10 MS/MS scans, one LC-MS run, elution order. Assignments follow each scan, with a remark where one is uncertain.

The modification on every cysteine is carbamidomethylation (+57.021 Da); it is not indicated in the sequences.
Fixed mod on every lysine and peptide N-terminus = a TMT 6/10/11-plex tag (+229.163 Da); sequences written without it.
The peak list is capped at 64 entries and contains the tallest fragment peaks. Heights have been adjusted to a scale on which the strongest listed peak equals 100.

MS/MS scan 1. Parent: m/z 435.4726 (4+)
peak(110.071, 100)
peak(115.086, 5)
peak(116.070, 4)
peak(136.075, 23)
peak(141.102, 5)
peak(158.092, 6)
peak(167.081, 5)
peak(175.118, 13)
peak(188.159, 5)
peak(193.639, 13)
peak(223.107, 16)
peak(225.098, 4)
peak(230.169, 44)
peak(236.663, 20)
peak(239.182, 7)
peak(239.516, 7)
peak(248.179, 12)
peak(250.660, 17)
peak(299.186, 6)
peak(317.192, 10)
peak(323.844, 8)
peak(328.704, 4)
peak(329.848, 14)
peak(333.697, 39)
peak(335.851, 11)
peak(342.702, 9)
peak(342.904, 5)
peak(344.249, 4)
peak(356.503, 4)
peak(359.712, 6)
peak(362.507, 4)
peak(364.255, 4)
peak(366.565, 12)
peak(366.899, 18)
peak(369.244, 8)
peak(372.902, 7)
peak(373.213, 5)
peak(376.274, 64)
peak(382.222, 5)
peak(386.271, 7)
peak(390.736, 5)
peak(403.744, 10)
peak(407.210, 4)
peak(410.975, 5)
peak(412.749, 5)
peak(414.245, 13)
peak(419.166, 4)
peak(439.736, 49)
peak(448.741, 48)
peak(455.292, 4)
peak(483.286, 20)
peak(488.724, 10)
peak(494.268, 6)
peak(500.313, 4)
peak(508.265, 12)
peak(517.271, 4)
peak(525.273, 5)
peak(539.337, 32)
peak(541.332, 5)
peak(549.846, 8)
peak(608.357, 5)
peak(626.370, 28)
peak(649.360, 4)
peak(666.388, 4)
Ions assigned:
mz,ion
110.071,H immonium
136.075,Y immonium
193.639,b(1)++
225.098,internal HS
230.169,cleaved tag
250.660,b(2)++
299.186,b(3)++
333.697,b(4)-H3PO4++
373.213,y(4)-H2O++
376.274,y(1)+
382.222,y(4)++
386.271,b(1)+
410.975,parent-H3PO4++++
483.286,b(2)-NH3+
488.724,b(6)++
500.313,b(2)+
508.265,b(7)-H3PO4++
539.337,y(2)+
608.357,y(3)-H2O+
626.370,y(3)+
666.388,b(4)-H3PO4+
Hits: {"RNPS(ph)PDHSYK": "95%"}
Molecular formula: C67[13C]8H118N19[15N]2O24P
Precursor mass error: +0.4 ppm
Protein: U2 small nuclear ribonucleoprotein auxiliary factor 35 kDa subunit-related protein 2 (ZRSR2, Q15696)
Position in protein: 381-390
Order taken from the database: S4-D6

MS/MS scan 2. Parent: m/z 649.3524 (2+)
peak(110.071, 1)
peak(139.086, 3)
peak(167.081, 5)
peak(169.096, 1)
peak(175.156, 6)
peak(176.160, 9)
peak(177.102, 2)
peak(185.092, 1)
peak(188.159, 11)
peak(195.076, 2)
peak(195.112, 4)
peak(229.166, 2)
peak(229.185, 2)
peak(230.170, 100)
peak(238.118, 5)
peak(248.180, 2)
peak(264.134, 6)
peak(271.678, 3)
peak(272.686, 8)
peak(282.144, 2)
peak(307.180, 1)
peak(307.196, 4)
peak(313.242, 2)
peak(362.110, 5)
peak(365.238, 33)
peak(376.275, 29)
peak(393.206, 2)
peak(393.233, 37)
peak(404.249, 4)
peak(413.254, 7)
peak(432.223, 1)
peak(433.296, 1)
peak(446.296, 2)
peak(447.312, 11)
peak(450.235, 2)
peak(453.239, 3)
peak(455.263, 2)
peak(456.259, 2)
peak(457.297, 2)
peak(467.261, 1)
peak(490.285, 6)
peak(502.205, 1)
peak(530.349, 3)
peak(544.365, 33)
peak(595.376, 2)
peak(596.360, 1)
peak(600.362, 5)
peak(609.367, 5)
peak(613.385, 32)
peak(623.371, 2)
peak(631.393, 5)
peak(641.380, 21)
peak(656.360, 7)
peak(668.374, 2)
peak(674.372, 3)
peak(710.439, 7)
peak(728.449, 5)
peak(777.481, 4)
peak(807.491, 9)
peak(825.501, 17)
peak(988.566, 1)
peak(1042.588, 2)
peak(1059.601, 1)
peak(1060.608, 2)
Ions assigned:
mz,ion
169.096,internal PA
195.112,internal PP
230.170,cleaved tag
307.196,y(4)-H3PO4++
362.110,internal PPS(ph)
365.238,a(1)+
376.275,y(1)+
393.233,b(1)+
404.249,y(6)-H3PO4++
447.312,y(2)+
453.239,y(6)++
490.285,b(2)+
544.365,y(3)+
600.362,parent-H3PO4++
613.385,y(4)-H3PO4+
656.360,b(4)-H3PO4+
710.439,y(5)-H3PO4+
807.491,y(6)-H3PO4+
Hits: {"YPPS(ph)PAK": "99%"}
Molecular formula: C52[13C]8H95N10[15N]2O17P
Precursor mass error: +1.4 ppm
Protein: Aldehyde dehydrogenase, dimeric NADP-preferring (ALDH3A1, P30838)
Position in protein: 443-449
Order taken from the database: P3-S4

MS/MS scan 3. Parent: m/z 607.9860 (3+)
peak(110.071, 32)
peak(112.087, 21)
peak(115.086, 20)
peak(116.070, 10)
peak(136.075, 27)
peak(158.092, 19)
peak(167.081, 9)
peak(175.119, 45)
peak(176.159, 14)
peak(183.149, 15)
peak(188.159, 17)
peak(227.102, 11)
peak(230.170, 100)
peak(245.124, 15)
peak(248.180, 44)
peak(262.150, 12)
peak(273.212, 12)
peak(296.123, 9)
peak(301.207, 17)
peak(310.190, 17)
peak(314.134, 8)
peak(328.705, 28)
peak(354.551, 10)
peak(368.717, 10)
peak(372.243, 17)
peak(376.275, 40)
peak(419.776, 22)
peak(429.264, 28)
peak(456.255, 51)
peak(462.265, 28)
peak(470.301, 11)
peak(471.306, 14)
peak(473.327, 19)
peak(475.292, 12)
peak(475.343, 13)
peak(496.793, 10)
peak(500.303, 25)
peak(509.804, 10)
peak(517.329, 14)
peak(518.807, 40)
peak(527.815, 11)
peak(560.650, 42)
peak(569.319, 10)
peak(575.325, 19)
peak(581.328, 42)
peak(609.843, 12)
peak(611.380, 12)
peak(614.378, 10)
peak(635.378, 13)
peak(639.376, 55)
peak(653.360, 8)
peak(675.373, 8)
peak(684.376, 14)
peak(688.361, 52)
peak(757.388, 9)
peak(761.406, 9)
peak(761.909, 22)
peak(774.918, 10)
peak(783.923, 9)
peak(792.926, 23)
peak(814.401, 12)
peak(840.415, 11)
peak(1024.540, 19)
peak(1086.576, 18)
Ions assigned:
mz,ion
112.087,R-NH3 immonium
158.092,y(1)-NH3+
175.119,y(1)+
230.170,cleaved tag
245.124,y(2)-NH3+
262.150,y(2)+
273.212,a(1)+
296.123,internal PES-H2O
301.207,b(1)+
314.134,internal PES
328.705,b(5)++
368.717,b(6)-NH3++
372.243,b(2)+
429.264,b(3)+
462.265,y(4)+
475.292,b(8)-H2O++
500.303,b(4)+
518.807,b(9)-H3PO4++
575.325,parent-H3PO4+++
639.376,b(5)-NH3+
675.373,b(12)-H3PO4++
688.361,y(6)+
757.388,y(7)-H3PO4+
Hits: {"AAGARPLTS(ph)PESLSR": "75%", "AAGARPLT(ph)SPESLSR": "25%"}
The doubt is over which residue is modified.
Protein: Large proline-rich protein BAG6 (BAG6, P46379)
Position in protein: 1073-1087

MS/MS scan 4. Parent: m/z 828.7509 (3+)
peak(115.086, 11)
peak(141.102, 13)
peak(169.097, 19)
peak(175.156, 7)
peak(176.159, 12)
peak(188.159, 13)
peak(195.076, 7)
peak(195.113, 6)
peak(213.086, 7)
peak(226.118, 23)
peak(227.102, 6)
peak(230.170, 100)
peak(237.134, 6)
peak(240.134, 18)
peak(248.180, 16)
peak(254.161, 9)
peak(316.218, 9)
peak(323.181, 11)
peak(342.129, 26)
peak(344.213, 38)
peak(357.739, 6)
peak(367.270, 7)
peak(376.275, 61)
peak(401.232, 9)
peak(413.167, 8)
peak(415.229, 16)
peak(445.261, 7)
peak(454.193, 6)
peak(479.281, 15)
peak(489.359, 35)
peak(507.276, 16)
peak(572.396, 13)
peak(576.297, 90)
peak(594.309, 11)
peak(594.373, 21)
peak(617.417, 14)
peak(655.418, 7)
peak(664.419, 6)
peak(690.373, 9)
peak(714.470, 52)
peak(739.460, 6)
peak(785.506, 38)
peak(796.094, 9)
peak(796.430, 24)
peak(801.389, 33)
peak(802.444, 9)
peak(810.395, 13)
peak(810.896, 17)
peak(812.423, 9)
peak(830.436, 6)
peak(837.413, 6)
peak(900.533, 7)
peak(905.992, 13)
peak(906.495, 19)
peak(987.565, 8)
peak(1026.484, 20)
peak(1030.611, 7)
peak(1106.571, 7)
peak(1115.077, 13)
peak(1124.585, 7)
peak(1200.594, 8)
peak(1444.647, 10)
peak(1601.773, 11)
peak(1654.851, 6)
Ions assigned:
mz,ion
141.102,internal AP-CO
169.097,internal AP
226.118,internal PQ
227.102,internal PE
230.170,cleaved tag
254.161,internal PR
316.218,a(1)+
344.213,b(1)+
357.739,y(4)++
376.275,y(1)+
415.229,b(5)-H3PO4++
479.281,a(2)+
489.359,y(2)+
507.276,b(2)+
576.297,b(3)-H3PO4+
617.417,y(3)+
714.470,y(4)+
785.506,y(5)+
796.094,parent-H3PO4+++
796.430,parent-H3PO4+++ isotope
801.389,b(13)-H3PO4++
900.533,y(6)+
905.992,y(15)++
906.495,y(15)++ isotope
987.565,y(7)+
1601.773,b(13)-H3PO4+
Hits: {"NYS(ph)PRPESGTVSDAPQLK": "85%"}
Molecular formula: C99[13C]8H173N26[15N]2O37P
Precursor mass error: -6.2 ppm
Protein: Exonuclease 1 (EXO1, Q9UQ84)
Position in protein: 374-391
Order taken from the database: P4-V11

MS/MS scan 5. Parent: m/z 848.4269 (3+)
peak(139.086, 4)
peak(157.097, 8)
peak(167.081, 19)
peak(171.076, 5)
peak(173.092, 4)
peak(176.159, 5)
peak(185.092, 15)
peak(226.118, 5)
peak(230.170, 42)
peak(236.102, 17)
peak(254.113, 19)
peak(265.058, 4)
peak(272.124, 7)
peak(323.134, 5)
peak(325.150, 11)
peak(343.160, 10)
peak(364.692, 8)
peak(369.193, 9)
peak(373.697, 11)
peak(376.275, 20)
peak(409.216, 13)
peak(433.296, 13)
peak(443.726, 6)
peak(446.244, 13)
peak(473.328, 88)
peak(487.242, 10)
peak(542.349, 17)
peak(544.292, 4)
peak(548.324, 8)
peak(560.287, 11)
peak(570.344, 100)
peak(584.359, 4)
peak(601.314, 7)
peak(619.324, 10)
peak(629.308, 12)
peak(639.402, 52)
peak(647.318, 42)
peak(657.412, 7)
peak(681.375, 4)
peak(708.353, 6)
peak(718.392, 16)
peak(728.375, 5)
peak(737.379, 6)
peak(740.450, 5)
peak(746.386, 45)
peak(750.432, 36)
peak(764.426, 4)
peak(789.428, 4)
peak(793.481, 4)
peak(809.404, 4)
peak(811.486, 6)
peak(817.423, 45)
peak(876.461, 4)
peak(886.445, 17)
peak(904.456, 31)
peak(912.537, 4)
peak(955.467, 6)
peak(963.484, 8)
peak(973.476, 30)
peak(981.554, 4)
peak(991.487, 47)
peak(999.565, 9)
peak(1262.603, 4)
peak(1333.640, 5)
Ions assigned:
mz,ion
157.097,internal SP-CO
167.081,internal SP-H2O
173.092,internal TA
185.092,internal SP
230.170,cleaved tag
254.113,internal SSP-H2O
265.058,internal PS(ph)
272.124,internal SSP
343.160,internal ASSP
369.193,y(4)++
376.275,y(1)+
446.244,b(2)+
473.328,y(2)+
542.349,y(3)-H3PO4+
560.287,b(3)+
619.324,a(4)+
629.308,b(4)-H2O+
639.402,y(4)-H3PO4+
647.318,b(4)+
718.392,a(5)+
737.379,y(4)+
740.450,y(5)-H3PO4+
746.386,b(5)+
789.428,a(6)+
811.486,y(6)-H3PO4+
817.423,b(6)+
876.461,a(7)+
886.445,b(7)-H2O+
904.456,b(7)+
912.537,y(7)-H3PO4+
973.476,b(8)-H2O+
991.487,b(8)+
999.565,y(8)-H3PO4+
1262.603,b(11)+
1333.640,b(12)+
Hits: {"TDNSVASSPSSAISTATPS(ph)PK": "99%"}
Molecular formula: C98[13C]8H178N25[15N]2O42P
Precursor mass error: +0.8 ppm
Protein: Lysine-specific demethylase 6A (KDM6A, O15550)
Position in protein: 811-831
Order taken from the database: T1-D2, P9-S11, I13-T17, P18-S19

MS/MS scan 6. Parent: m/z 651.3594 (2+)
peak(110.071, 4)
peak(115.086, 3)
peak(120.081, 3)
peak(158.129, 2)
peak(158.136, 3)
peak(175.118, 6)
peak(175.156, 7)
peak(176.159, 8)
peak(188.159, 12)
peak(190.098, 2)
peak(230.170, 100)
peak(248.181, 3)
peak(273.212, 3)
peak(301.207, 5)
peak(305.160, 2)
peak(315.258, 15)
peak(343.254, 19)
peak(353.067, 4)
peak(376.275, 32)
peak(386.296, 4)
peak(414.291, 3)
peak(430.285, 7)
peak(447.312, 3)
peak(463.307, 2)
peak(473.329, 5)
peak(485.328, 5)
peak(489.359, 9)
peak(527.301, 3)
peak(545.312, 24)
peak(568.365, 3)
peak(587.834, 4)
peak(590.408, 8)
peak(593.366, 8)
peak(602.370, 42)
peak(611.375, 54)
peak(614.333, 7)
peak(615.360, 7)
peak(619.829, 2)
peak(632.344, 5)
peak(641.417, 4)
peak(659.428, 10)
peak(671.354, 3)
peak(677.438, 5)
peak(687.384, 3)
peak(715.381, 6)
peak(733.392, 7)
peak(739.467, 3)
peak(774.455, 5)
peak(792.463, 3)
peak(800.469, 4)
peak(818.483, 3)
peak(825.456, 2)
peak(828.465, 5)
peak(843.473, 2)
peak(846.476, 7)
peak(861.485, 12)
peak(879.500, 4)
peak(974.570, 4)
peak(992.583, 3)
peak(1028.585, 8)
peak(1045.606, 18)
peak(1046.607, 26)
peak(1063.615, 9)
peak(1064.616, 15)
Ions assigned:
mz,ion
230.170,cleaved tag
315.258,a(1)+
343.254,b(1)+
376.275,y(1)+
430.285,b(2)+
489.359,y(2)+
527.301,b(3)-H2O+
545.312,b(3)+
590.408,y(3)+
602.370,parent-H3PO4++
614.333,b(4)-H3PO4+
659.428,y(4)-H3PO4+
715.381,b(5)-H3PO4+
774.455,y(5)-H3PO4+
828.465,b(6)-H3PO4+
861.485,y(6)-H3PO4+
Hits: {"ISDS(ph)TLK": "75%", "ISDST(ph)LK": "20%"}
The doubt is over which residue is modified.

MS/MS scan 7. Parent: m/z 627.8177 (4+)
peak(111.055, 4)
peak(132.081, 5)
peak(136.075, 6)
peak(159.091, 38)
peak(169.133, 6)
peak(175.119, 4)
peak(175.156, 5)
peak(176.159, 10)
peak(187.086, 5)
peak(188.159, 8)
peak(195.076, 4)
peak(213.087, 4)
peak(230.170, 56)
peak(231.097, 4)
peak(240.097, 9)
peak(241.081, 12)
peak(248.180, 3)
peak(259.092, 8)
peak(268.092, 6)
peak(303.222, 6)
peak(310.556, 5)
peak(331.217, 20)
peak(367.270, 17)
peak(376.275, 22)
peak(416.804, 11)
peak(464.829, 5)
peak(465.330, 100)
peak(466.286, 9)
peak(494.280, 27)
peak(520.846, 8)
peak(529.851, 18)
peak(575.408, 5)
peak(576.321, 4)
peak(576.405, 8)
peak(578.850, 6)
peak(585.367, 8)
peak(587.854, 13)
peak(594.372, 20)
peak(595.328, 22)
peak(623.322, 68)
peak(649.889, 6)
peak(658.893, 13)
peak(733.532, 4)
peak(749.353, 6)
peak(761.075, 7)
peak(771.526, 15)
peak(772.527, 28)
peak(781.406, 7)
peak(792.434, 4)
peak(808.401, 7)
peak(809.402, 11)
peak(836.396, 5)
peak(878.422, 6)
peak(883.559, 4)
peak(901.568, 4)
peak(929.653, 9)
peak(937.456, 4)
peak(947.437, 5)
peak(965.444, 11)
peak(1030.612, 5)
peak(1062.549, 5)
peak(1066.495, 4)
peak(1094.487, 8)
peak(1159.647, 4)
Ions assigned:
mz,ion
136.075,Y immonium
159.091,W immonium
230.170,cleaved tag
231.097,internal EE-CO
241.081,internal EE-H2O
259.092,internal EE
303.222,a(1)+
310.556,y(4)+++
331.217,b(1)+
367.270,y(2)++
376.275,y(1)+
416.804,y(3)++
465.330,y(4)++
466.286,a(2)+
494.280,b(2)+
520.846,y(5)-H2O++
529.851,y(5)++
585.367,y(6)-H2O++
594.372,y(6)++
595.328,a(3)+
623.322,b(3)+
649.889,y(7)-H2O++
658.893,y(7)++
733.532,y(2)+
781.406,a(4)+
809.402,b(4)+
878.422,b(5)-H3PO4+
929.653,y(4)+
1094.487,b(7)-H3PO4+
Hits: {"TYEWS(ph)SEEEEPVKK": "70%", "TYEWSS(ph)EEEEPVKK": "25%"}
The doubt is over which residue is modified.
Protein: Atlastin-1 (ATL1, Q8WXF7)
Position in protein: 18-31

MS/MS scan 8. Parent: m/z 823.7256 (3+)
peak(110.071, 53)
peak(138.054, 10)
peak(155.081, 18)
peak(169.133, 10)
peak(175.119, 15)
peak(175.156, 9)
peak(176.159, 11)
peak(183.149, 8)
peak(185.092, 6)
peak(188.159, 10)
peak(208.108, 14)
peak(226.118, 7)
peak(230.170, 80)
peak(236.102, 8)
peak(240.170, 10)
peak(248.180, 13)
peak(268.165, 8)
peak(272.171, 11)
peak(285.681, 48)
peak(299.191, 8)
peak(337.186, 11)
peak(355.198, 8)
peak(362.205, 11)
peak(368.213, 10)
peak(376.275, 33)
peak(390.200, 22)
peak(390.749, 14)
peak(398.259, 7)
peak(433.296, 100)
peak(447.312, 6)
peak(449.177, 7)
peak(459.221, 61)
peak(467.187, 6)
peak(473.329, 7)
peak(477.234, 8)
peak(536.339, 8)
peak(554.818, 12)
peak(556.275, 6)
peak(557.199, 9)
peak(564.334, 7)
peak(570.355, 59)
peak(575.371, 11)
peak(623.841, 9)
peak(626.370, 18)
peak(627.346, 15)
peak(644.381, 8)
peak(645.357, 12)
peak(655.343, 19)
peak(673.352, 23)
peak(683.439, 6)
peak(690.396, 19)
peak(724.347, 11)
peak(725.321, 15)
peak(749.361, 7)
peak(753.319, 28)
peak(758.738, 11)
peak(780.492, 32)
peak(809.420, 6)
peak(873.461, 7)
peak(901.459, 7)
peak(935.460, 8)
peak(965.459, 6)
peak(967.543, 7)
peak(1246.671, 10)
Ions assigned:
mz,ion
110.071,H immonium
155.081,internal PG
185.092,internal SP
230.170,cleaved tag
268.165,internal PGL
285.681,y(3)++
355.198,internal GSPL
362.205,a(1)+
376.275,y(1)+
390.200,b(1)+
390.749,y(5)++
433.296,y(2)+
459.221,b(2)-H3PO4+
554.818,y(9)++
556.275,b(3)-H3PO4+
557.199,b(2)+
570.355,y(3)+
655.343,b(4)-H3PO4+
683.439,y(4)+
725.321,a(4)+
753.319,b(4)+
780.492,y(5)+
809.420,b(6)-H3PO4+
Hits: {"CS(ph)PVPGLS(ph)SSPSGSPLHGK": "40%", "CS(ph)PVPGLSSS(ph)PSGSPLHGK": "35%", "CS(ph)PVPGLSS(ph)SPSGSPLHGK": "20%"}
The doubt is over which residue is modified.
Protein: BCAS3 microtubule associated cell migration factor (BCAS3, Q9H6U6)
Position in protein: 479-497

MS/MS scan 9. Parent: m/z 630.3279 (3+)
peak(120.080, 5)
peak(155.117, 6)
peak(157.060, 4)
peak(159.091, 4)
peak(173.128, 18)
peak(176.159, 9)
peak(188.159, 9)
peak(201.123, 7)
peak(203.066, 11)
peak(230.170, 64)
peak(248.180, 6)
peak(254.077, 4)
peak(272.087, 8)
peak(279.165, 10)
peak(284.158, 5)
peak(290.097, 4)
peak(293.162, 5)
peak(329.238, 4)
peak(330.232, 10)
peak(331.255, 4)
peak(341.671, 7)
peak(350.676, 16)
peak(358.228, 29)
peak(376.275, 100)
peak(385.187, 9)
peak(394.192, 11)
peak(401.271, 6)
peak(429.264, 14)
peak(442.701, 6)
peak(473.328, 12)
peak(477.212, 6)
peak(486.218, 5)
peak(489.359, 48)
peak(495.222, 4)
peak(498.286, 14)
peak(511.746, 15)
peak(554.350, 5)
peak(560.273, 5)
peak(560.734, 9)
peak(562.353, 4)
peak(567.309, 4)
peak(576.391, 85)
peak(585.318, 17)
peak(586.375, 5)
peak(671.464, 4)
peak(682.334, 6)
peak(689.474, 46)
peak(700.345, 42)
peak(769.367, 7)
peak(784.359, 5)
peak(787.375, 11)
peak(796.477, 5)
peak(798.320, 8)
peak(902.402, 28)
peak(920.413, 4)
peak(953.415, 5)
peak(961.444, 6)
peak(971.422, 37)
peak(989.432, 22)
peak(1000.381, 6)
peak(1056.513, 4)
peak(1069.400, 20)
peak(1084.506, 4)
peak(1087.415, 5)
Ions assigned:
mz,ion
173.128,internal SI-CO
201.123,internal SI
203.066,internal SD
230.170,cleaved tag
272.087,internal SDS-H2O
290.097,internal SDS
330.232,a(1)+
358.228,b(1)+
376.275,y(1)+
401.271,a(2)+
429.264,b(2)+
489.359,y(2)+
498.286,b(3)-H3PO4+
576.391,y(3)+
585.318,b(4)-H3PO4+
671.464,y(4)-H2O+
689.474,y(4)+
700.345,b(5)-H3PO4+
787.375,b(6)-H3PO4+
798.320,b(5)+
902.402,b(7)-H3PO4+
989.432,b(8)-H3PO4+
1000.381,b(7)+
1069.400,b(8)-H2O+
1087.415,b(8)+
Hits: {"QAS(ph)SDSDSILSLK": "90%", "QASS(ph)DSDSILSLK": "5%"}
The doubt is over which residue is modified.
Molecular formula: C71[13C]8H136N17[15N]2O31P
Precursor mass error: +1.2 ppm
Protein: Adenomatous polyposis coli protein (APC, P25054)
Position in protein: 2127-2139
Order taken from the database: S3-D5, S6-D7

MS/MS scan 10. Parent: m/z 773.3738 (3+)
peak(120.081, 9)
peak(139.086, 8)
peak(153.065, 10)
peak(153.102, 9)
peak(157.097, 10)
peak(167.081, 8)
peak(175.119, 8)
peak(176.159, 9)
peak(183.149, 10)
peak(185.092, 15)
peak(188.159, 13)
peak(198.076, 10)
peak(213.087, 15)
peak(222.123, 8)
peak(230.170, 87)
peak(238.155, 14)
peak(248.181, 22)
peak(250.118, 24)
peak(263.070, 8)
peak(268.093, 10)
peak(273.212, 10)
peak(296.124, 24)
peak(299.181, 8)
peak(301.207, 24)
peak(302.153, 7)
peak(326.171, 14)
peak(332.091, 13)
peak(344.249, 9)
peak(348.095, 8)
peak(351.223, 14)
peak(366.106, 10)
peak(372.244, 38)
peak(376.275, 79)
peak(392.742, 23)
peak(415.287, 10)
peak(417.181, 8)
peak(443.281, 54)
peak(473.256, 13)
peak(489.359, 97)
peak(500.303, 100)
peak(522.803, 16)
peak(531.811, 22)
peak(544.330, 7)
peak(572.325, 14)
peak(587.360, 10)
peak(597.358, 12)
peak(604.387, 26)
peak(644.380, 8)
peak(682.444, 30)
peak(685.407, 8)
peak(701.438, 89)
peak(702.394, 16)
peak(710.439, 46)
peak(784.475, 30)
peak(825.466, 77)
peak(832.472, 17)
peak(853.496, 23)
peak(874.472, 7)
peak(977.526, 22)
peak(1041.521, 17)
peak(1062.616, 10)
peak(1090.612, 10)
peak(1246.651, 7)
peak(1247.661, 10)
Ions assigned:
mz,ion
157.097,internal PS-CO
167.081,internal PS-H2O
185.092,internal PS
213.087,internal PD
230.170,cleaved tag
263.070,internal DM(ox)
273.212,a(1)+
301.207,b(1)+
326.171,internal PLD
344.249,a(2)+
348.095,internal PST(ph)-H2O
351.223,y(4)++
366.106,internal PST(ph)
372.244,b(2)+
376.275,y(1)+
392.742,y(5)-H3PO4++
415.287,a(3)+
443.281,b(3)+
489.359,y(2)+
500.303,b(4)+
587.360,y(3)-NH3+
597.358,b(5)+
604.387,y(3)+
682.444,a(6)+
701.438,y(4)+
710.439,b(6)+
784.475,y(5)-H3PO4+
825.466,b(7)+
1041.521,b(9)-H3PO4+
Hits: {"AAAGPLDM(ox)S(ph)LPST(ph)PDIK": "60%", "AAAGPLDM(ox)SLPS(ph)T(ph)PDIK": "35%"}
The doubt is over which residue is modified.
Protein: Cyclic AMP-dependent transcription factor ATF-7 (ATF7, P17544)
Position in protein: 89-105

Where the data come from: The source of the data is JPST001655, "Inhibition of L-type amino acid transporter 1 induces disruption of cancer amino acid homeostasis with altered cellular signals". Sample organism: Homo sapiens. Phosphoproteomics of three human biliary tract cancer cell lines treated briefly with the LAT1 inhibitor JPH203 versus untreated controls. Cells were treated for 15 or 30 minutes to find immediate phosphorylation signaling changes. The digestion used trypsin. For these measurements the instrument was Q Exactive.